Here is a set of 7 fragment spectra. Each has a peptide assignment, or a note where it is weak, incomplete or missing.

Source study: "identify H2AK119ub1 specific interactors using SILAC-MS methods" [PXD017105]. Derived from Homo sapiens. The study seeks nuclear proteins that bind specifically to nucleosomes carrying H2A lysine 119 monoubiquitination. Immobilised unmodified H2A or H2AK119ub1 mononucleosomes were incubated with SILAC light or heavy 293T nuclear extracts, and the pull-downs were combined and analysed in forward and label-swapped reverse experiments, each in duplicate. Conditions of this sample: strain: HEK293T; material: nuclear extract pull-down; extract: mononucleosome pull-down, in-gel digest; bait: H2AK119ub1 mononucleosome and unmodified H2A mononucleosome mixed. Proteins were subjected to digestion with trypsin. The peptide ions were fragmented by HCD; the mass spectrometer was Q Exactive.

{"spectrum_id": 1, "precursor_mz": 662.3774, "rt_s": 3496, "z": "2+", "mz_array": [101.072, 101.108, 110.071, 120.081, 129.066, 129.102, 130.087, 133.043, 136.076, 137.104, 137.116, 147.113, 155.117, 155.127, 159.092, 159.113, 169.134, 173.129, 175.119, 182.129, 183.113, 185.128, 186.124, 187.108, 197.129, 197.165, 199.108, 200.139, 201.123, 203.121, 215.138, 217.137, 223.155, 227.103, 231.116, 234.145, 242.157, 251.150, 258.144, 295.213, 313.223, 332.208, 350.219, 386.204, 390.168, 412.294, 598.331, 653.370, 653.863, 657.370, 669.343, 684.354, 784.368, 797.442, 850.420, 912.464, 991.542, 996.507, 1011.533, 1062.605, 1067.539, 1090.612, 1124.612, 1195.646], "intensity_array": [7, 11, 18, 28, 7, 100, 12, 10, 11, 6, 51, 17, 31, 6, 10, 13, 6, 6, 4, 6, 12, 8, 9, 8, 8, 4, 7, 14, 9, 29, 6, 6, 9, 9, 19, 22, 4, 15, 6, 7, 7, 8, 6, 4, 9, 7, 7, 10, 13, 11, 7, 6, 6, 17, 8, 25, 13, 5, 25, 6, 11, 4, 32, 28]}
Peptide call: KALVDILSEVSK, carrying a sodium ion in place of a proton (+21.982 Da) at an undetermined site
Estimated confidence: high
Protein: Myb-binding protein 1A (MYBBP1A, Q9BQG0)
Annotated peaks: 101.108: a1; 129.102: y1-H2O; 130.087: y1-NH3; 147.113: y1; 182.129: b2-H2O; 183.113: b2-NH3; 200.139: b2; 234.145: y2; 295.213: b3-H2O; 313.223: b3; 412.294: b4; 598.331: y11 2+; 653.370: precursor-H2O 2+; 653.863: precursor-NH3 2+; 684.354: y6; 797.442: y7; 912.464: y8; 991.542: b9; 1011.533: y9; 1090.612: b10; 1124.612: y10; 1195.646: y11

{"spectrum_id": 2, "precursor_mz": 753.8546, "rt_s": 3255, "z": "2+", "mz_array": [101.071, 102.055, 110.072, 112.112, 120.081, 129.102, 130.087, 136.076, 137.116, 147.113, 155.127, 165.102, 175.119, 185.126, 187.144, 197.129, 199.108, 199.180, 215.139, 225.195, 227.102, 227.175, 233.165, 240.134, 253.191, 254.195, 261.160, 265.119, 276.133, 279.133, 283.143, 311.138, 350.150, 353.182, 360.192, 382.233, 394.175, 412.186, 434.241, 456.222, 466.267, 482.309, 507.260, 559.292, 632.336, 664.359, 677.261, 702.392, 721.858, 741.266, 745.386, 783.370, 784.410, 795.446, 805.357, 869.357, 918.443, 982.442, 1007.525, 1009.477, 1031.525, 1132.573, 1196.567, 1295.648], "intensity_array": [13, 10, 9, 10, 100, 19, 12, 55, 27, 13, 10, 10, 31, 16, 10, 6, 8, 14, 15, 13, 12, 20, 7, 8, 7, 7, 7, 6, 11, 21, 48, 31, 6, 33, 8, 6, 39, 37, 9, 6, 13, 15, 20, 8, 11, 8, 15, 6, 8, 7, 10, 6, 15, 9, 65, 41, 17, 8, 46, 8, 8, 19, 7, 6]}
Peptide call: FYTLIPHDFGM[+15.9949]K + a sodium ion in place of a proton (+21.982 Da) (site open)
Estimated confidence: high
Protein: Poly [ADP-ribose] polymerase 1 (PARP1, P09874)
Annotated peaks: 110.072: Imm-H; 120.081: Imm-F; 129.102: y1-H2O; 130.087: y1-NH3; 136.076: Imm-Y; 147.113: y1; 283.143: a2; 311.138: b2; 394.175: b3-H2O; 412.186: b3; 434.241: y4-CH4SO; 507.260: b4-H2O; 721.858: precursor-CH4SO 2+; 805.357: y7-CH4SO; 869.357: y7; 918.443: y8-CH4SO; 982.442: y8; 1009.477: b8; 1031.525: y9-CH4SO; 1132.573: y10-CH4SO; 1196.567: y10

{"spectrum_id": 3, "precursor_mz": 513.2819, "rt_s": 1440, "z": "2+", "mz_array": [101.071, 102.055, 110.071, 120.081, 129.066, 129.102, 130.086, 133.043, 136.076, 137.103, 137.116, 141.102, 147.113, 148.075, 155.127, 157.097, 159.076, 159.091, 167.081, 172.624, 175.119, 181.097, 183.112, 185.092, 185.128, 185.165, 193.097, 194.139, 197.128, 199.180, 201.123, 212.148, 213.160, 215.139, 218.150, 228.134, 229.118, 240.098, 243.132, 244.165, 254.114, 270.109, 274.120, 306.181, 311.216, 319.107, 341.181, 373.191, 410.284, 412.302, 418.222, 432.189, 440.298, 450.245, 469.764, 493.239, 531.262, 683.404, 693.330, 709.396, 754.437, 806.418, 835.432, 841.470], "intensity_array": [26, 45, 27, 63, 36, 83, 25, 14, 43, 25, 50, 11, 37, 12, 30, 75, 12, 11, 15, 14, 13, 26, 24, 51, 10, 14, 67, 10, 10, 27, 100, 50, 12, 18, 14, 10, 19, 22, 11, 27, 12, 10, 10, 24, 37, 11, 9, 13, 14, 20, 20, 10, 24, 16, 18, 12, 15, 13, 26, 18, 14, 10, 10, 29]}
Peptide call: SPSAC[+57.0215]LVVGK[+8.0142]
Estimated confidence: very high
Calculated mass: 1024.5467 Da
Mass error: +2.5 ppm
Protein: DNA-directed RNA polymerase I subunit RPA1 (POLR1A, O95602)
Annotated peaks: 133.043: Imm-C(cam); 137.116: y1-H2O; 155.127: y1; 157.097: a2; 167.081: b2-H2O; 185.092: b2; 194.139: y2-H2O; 212.148: y2; 254.114: b3-H2O; 311.216: y3; 319.107: internal SAC[+57.0215]; 373.191: internal C[+57.0215]LV; 410.284: y4; 432.189: internal SAC[+57.0215]L; 469.764: y9 2+; 683.404: y6; 754.437: y7; 841.470: y8

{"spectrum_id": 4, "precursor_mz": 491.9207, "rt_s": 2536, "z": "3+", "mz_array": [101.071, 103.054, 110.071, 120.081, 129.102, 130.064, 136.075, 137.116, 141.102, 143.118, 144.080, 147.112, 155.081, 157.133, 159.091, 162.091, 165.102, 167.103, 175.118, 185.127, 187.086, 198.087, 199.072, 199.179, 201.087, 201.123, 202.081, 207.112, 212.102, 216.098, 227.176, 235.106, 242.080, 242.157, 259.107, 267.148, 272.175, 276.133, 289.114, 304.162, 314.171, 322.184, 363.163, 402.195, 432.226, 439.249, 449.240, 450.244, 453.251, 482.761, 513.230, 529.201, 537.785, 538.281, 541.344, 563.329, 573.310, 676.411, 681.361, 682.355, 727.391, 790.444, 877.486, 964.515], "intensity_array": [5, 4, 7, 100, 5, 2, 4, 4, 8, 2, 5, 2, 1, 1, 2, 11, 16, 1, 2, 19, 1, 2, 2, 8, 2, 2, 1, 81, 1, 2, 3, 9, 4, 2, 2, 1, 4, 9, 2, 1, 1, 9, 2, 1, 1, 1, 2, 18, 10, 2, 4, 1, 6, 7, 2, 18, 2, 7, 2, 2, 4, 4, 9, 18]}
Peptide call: SFFQSSNLIQHR[+10.0083]
Estimated confidence: very high
Calculated mass: 1472.7400 Da
Mass error: +0.2 ppm
Protein: Zinc finger protein 22 (ZNF22, P17026)
Annotated peaks: 101.071: Imm-Q; 110.071: Imm-H; 120.081: Imm-F; 185.127: y1; 198.087: internal QS-H2O; 199.179: internal LI-CO; 202.081: internal SN; 207.112: a2; 216.098: internal QS; 227.176: internal LI; 235.106: b2; 276.133: internal FQ; 289.114: internal SSN; 322.184: y2; 363.163: internal FQS; 402.195: internal SSNL; 439.249: y7 2+; 450.244: y3; 482.761: y8 2+; 537.785: y9-H2O 2+; 538.281: y9-NH3 2+; 563.329: y4; 676.411: y5; 790.444: y6; 877.486: y7; 964.515: y8

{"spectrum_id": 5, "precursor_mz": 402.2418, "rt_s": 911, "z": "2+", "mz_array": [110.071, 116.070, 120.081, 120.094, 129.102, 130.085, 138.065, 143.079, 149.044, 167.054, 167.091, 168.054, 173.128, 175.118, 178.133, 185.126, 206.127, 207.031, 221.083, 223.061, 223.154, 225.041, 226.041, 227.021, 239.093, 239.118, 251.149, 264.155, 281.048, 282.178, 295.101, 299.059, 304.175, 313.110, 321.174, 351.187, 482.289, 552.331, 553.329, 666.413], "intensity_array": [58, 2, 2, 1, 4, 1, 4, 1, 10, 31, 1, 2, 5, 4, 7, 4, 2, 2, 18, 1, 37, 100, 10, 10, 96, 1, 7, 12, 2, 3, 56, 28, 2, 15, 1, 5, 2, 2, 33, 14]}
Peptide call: HIALSPR[+10.0083]
Estimated confidence: moderate
Annotated peaks: 110.071: Imm-H; 185.126: y1; 223.154: a2; 251.149: b2; 282.178: y2; 304.175: b3-H2O; 482.289: y4; 553.329: y5; 666.413: y6

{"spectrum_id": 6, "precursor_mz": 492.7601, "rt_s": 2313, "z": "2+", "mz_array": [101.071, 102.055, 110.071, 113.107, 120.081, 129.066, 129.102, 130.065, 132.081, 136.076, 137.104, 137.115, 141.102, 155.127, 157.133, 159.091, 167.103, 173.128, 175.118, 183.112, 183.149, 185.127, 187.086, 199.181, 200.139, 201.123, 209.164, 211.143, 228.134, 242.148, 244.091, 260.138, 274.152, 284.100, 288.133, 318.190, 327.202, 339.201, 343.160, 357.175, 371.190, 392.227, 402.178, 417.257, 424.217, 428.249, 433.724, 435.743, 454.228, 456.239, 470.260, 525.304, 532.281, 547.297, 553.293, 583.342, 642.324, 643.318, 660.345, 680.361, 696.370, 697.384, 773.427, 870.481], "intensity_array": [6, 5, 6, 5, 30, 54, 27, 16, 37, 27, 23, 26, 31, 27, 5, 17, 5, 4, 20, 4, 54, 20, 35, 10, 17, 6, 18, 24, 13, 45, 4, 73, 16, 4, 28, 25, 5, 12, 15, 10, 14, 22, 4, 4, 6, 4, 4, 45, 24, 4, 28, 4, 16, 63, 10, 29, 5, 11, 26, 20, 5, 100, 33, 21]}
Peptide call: TWNLVEGR[+10.0083]
Estimated confidence: very high
Calculated mass: 983.5064 Da
Mass error: -0.8 ppm
Protein: p21-activated protein kinase-interacting protein 1 (PAK1IP1, Q9NWT1)
Annotated peaks: 102.055: Imm-E; 159.091: Imm-W; 185.127: y1; 242.148: y2; 260.138: a2; 288.133: b2; 327.202: internal NLV; 371.190: y3; 402.178: b3; 433.724: y7-NH3 2+; 470.260: y4; 583.342: y5; 680.361: y6-NH3; 697.384: y6

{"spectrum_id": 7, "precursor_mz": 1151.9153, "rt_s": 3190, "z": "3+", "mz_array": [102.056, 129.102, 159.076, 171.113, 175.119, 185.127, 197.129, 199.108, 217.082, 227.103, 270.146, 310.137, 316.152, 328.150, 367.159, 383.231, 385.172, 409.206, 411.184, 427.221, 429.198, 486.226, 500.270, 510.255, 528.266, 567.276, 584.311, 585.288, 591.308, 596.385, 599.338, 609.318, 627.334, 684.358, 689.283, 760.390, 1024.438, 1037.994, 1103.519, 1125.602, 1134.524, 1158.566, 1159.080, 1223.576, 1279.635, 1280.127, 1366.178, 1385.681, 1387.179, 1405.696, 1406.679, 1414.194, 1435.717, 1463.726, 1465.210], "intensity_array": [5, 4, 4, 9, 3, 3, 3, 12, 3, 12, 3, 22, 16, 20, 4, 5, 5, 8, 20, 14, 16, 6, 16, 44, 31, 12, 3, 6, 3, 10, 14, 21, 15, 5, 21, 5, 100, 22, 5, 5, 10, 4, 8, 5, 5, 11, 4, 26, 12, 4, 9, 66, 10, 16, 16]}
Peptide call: TPETVVPTALELQPSTSTDRPVTSE[+57.0215]PTSQATR
Estimated confidence: very low
Annotated peaks: 102.056: Imm-E; 171.113: a2; 175.119: y1; 185.127: internal AL; 197.129: internal VP; 199.108: b2; 217.082: internal TD; 227.103: internal PE; 270.146: internal PTA; 310.137: b3-H2O; 328.150: b3; 367.159: internal E[+57.0215]PT-H2O; 383.231: internal PTAL; 385.172: internal E[+57.0215]PT; 411.184: b4-H2O; 427.221: internal PETV; 429.198: b4; 500.270: a5; 510.255: b5-H2O; 528.266: b5; 599.338: a6; 609.318: b6-H2O; 627.334: b6; 760.390: y7; 1037.994: y19 2+; 1134.524: y10; 1158.566: y21 2+; 1279.635: y23 2+; 1280.127: y23 2+ iso1; 1387.179: b26-H2O 2+; 1405.696: y26-NH3 2+; 1414.194: y26 2+; 1463.726: y27 2+